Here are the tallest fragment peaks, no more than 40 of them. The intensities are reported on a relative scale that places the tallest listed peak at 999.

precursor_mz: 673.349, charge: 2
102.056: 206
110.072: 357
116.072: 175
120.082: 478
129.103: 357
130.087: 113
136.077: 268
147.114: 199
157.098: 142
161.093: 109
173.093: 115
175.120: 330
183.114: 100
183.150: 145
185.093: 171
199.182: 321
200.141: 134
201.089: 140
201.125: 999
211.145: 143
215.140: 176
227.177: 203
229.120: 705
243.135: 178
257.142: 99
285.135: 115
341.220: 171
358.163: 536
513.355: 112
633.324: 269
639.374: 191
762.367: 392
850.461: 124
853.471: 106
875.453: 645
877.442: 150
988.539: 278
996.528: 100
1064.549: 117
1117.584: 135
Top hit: DLEIIESEIER 0.99
Formula: C57H96N14O23
Calculated monoisotopic mass: 1344.6773 Da
Bonds covered: 6 of 10
From protein: Obg-like ATPase homolog (CAALFM_C604450WA, A0A1D8PQE7)
Position in protein: 166-176
Taxon: Candida albicans
Annotation:
* 102.056 = imm. E
* 175.120 = y1
* 199.182 = internal-II-CO
* 201.125 = a2
* 215.140 = internal-LE-CO
* 227.177 = internal-II
* 229.120 = b2
* 243.135 = internal-LE
* 358.163 = b3
* 633.324 = y5
* 762.367 = y6
* 875.453 = y7
* 988.539 = y8
* 1117.584 = y9

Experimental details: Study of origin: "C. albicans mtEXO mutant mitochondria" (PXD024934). Taxon: Candida albicans. Conditions of this sample: material: isolated mitochondria; extract: FASP trypsin digest. The peptides come from proteins digested with trypsin. The peptide ions were fragmented by HCD; the mass spectrometer was LTQ Orbitrap Elite.